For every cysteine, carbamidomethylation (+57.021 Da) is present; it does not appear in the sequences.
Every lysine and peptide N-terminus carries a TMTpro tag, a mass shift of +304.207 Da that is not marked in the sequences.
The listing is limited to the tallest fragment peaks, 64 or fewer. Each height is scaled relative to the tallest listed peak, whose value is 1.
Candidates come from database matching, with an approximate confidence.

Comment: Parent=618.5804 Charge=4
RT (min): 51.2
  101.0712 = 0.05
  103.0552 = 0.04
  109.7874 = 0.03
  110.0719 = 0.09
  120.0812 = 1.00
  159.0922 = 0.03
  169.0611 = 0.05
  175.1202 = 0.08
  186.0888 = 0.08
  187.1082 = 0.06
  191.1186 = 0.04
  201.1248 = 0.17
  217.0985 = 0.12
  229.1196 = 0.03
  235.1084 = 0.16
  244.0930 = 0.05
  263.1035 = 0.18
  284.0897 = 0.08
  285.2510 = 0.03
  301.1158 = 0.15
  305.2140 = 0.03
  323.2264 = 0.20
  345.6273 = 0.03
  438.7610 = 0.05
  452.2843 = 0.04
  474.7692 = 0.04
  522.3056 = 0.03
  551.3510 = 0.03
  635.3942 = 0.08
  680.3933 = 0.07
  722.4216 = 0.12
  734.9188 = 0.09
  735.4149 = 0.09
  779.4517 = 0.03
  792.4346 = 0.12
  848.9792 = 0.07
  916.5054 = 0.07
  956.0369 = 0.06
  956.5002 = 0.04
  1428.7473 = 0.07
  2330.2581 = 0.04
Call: FDLGQDVIDFTGHSLALYR (prob. 0.90)
Modified residues: only the fixed ones | Monoisotopic mass: 2470.2817 Da | Intensity explained: 64% | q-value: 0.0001 | Taxon: Mus musculus | Observed mass: 2470.292 Da | Order not shown by the fragments: D2-L3, G4-T11, G12-H13, A16-Y18
Interpreted peaks: 101.0712: imm. Q | 110.0719: imm. H | 120.0812: imm. F | 175.1202: y1 | 186.0888: int. GQ | 201.1248: int. SL | 229.1196: int. DL | 235.1084: int. DF-28 | 244.0930: int. QD | 263.1035: int. DF | 301.1158: int. GQD | 305.2140: cleaved tag | 452.2843: b1 | 522.3056: y4 | 635.3942: y5 | 680.3933: b3 | 722.4216: y6 | 916.5054: y8

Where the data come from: The sample was sourced from Mus musculus. The sample: material: medial prefrontal cortex. The proteins had been digested by trypsin. Instrument for these spectra: Orbitrap Fusion Lumos.